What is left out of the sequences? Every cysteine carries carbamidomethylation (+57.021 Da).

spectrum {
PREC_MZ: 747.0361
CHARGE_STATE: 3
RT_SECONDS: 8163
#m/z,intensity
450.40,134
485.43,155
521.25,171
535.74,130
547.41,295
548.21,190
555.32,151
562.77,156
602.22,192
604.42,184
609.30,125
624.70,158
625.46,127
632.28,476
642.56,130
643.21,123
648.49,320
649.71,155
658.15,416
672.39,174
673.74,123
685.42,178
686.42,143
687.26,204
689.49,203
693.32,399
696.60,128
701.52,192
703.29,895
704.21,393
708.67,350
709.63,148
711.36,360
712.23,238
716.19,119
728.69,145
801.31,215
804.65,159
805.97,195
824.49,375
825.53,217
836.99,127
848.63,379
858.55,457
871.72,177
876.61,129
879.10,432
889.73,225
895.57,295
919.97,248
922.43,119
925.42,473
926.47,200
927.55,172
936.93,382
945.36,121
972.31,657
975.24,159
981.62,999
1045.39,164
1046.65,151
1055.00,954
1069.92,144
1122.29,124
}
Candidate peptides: {"DNENESWVLNITPYLTAFI": "low"}
Assignments:
602.22 b(5)
658.15 b(11)^2
708.67 b(12)^2
824.49 y(7)
825.53 y(7)+i
925.42 y(8)
926.47 y(8)+i
945.36 b(16)^2
1055.00 b(18)^2

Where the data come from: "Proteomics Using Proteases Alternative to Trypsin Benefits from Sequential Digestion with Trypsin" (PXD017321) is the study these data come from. The material is from Schizosaccharomyces pombe OY26. The sample: strain: oy26; material: whole cell lysate; extract: in-gel digest with AspN. Enzymatic digestion was performed using Asp-N. Instrument: LTQ Orbitrap Elite; fragmentation: CID. Fragment masses are of low resolution, good to about 0.5 m/z.